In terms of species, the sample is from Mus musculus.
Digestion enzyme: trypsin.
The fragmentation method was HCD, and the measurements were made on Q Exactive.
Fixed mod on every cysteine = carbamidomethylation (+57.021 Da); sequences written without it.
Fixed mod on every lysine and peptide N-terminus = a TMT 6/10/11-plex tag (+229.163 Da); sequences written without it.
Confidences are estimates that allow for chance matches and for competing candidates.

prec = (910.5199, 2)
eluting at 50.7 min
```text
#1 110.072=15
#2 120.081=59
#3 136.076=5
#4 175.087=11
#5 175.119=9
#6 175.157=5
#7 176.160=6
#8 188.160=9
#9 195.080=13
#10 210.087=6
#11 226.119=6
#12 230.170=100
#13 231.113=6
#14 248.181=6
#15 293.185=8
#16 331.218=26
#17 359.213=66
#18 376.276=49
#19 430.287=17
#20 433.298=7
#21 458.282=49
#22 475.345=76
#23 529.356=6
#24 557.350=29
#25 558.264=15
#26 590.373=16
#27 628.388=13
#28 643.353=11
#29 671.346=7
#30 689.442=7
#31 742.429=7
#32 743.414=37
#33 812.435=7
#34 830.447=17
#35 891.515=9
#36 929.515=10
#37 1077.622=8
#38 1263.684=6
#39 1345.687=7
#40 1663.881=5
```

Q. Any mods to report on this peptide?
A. Yes, it is modified: oxidation on W8.

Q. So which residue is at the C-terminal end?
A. K, lysine.

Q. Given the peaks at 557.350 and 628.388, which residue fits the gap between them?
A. Gap of 71.038 observed, consistent with residue mass 71.037 for alanine (A).

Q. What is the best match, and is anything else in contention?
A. EVVADSVW[Oxidation]VDVK (prob. 90%)

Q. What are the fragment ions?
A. 230.170 intact tag, 331.218 a1, 359.213 b1, 376.276 y1, 430.287 a2, 458.282 b2, 475.345 y2, 529.356 a3, 557.350 b3, 590.373 y3, 628.388 b4, 689.442 y4, 743.414 b5, 812.435 b6-H2O, 830.447 b6, 891.515 y5, 929.515 b7, 1077.622 y7, 1263.684 y9, 1345.687 b10

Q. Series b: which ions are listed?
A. b1, b2, b3, b4, b5, b6, b7 and b10.

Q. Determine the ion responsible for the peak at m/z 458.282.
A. The peak at m/z 458.282 is assigned to b2, which represents the first 2 residues (EV), charge 1+.

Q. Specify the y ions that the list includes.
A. y1, y2, y3, y4, y5, y7 and y9.